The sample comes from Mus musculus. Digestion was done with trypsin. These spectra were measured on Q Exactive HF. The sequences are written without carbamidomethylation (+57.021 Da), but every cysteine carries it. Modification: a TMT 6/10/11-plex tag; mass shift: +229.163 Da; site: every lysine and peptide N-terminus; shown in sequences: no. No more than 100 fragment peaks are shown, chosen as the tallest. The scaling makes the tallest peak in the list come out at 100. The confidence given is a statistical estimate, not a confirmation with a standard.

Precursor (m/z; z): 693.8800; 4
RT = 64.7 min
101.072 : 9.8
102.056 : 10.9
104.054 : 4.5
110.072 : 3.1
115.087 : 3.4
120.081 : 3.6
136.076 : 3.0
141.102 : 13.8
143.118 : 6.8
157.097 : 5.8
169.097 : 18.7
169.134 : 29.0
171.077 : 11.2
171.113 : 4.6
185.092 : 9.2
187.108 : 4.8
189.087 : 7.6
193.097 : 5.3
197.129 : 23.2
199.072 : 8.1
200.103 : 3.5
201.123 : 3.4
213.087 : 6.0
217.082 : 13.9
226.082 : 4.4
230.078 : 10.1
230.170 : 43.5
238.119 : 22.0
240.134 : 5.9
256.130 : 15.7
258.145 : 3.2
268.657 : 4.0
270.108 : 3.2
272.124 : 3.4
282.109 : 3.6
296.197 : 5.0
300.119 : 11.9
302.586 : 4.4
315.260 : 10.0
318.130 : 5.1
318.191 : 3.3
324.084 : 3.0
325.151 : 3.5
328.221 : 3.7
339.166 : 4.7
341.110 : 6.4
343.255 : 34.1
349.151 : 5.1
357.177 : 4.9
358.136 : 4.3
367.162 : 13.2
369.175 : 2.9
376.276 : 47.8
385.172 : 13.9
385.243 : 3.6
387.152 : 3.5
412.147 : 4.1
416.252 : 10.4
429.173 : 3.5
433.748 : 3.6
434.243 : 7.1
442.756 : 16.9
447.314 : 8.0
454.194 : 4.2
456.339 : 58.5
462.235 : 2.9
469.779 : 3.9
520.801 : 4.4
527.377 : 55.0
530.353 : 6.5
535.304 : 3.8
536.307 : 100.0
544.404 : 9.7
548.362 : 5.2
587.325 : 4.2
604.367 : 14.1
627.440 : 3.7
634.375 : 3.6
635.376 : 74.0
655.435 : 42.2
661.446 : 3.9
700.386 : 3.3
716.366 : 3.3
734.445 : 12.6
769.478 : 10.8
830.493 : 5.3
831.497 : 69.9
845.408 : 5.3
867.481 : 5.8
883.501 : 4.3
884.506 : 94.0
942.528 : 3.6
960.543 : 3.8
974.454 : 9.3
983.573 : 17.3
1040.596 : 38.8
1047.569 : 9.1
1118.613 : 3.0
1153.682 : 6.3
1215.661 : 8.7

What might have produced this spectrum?
IIAQNDVGLSETSPASEPVVCK
Certainty: 0.99
Runners-up: none found

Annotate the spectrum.
immonium Q 101.072, immonium E 102.056, internal-PA-CO 141.102, internal-GL-CO 143.118, internal-VG 157.097, internal-PA 169.097, internal-PV-CO 169.134, internal-TS-H2O 171.077, internal-GL 171.113, internal-SP 185.092, internal-TS 189.087, internal-PV 197.129, internal-SE-H2O 199.072, internal-AQ 200.103, internal-LS 201.123, internal-SE 217.082, internal-ND 230.078, cleaved tag 230.170, internal-SPA-H2O 238.119, internal-GLS-H2O 240.134, internal-SPA 256.130, internal-GLS 258.145, y2++ 268.657, internal-DVG 272.124, internal-PVV 296.197, internal-SET-H2O 300.119, a1 315.260, internal-SET 318.130, y3++ 318.191, b1 343.255, internal-TSPA 357.177, internal-QND 358.136, y1 376.276, internal-PASE 385.172, y5++ 416.252, internal-AQND 429.173, b2 456.339, b3 527.377, y2 536.307, a4 627.440, y3 635.376, b4 655.435, y4 734.445, b5 769.478, y5 831.497, b6-NH3 867.481, b6 884.506, y6-H2O 942.528, y6 960.543, b7 983.573, b8 1040.596, y7 1047.569, y8 1118.613, b9 1153.682, y9 1215.661
Further peaks fit a co-eluting peptide: LEDEEEMNAELTAK [z=3] - y2 447.314, y3 548.362, b3 587.325, y4 661.446, b4 716.366, b5 845.408, b6 974.454